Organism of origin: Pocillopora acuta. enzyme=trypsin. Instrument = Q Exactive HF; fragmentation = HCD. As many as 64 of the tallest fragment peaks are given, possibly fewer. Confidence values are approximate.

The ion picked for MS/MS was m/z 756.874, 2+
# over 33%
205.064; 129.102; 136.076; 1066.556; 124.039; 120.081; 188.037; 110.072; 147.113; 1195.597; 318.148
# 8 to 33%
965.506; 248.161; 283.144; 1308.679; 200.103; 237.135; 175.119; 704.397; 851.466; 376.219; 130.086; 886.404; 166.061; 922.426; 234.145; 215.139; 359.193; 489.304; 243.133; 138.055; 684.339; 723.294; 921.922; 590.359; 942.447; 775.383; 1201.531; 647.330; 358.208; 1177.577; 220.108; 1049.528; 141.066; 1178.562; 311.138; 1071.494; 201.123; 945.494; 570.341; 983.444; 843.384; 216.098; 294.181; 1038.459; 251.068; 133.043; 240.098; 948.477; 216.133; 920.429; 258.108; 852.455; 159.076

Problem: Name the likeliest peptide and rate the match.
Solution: GM[+15.9949]LETNFNTLQTK
Match probability: 99%

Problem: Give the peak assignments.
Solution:
120.081 immonium F
129.102 y1-H2O
130.086 y1-NH3
141.066 b2-CH4SO
147.113 y1
205.064 b2
215.139 int TL
216.098 int TN
243.133 int LE
248.161 y2
318.148 b3
358.208 y3-H2O
359.193 y3-NH3
376.219 y3
489.304 y4
704.397 y6
851.466 y7
948.477 y8-NH3
965.506 y8
1049.528 y9-NH3
1066.556 y9
1177.577 y10-H2O
1178.562 y10-NH3
1195.597 y10
1308.679 y11

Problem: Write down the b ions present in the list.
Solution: b2 and b3.